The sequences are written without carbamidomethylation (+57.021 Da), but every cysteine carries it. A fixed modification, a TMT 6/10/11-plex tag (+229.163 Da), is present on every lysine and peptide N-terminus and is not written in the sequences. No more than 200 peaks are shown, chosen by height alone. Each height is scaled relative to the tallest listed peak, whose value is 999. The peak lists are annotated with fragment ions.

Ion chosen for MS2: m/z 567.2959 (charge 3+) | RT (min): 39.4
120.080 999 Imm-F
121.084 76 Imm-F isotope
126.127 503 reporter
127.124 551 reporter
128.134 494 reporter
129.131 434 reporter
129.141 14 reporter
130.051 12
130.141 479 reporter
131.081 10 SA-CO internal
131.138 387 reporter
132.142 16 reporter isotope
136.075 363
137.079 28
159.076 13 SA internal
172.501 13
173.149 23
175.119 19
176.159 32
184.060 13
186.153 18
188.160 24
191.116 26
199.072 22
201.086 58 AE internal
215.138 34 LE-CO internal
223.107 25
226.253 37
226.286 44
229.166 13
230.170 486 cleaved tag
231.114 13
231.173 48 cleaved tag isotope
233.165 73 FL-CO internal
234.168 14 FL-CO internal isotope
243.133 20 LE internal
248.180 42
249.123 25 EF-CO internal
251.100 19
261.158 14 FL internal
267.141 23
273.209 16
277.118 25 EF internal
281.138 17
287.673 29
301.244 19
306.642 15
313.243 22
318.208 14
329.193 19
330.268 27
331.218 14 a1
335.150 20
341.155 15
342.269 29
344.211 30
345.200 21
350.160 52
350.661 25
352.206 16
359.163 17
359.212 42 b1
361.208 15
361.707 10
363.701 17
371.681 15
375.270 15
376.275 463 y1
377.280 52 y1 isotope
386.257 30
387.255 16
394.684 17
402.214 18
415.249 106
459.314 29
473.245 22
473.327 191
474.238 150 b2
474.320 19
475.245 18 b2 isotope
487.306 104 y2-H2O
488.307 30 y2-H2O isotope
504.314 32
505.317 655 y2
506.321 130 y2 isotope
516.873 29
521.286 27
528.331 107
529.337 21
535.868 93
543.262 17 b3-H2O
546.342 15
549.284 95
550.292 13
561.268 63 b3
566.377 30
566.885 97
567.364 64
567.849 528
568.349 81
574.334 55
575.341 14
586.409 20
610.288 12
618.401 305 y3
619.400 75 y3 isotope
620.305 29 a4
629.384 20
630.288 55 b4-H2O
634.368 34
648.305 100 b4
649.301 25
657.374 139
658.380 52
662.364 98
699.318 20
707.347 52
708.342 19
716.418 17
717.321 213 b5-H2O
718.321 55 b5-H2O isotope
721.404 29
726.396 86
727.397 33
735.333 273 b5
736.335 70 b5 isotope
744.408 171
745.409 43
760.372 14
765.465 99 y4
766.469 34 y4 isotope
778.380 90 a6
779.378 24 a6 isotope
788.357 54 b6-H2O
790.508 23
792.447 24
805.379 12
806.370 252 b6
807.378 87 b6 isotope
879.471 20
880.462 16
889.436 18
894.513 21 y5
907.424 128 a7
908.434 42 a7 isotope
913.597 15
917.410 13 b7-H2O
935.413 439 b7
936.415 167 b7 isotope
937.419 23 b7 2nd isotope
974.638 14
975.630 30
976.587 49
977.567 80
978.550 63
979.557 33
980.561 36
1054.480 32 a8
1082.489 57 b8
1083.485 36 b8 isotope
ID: EDSSSAEFLEK (99%)
Theoretical neutral mass: 1698.8718 Da
Mass error: -3.5 ppm
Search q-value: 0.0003
Protein: Sorting nexin-1 (SNX1, Q13596)
Location: 227-237
Organism: Homo sapiens

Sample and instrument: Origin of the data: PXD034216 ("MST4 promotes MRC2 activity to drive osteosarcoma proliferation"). The origin of the sample is Homo sapiens. Sample conditions: strain: SaOS-2; material: osteosarcoma cells; tmt mix: MST4 overexpression and empty vector control, three replicates each. Digestion protease: trypsin. Acquisition details: instrument Orbitrap Fusion, fragmentation HCD.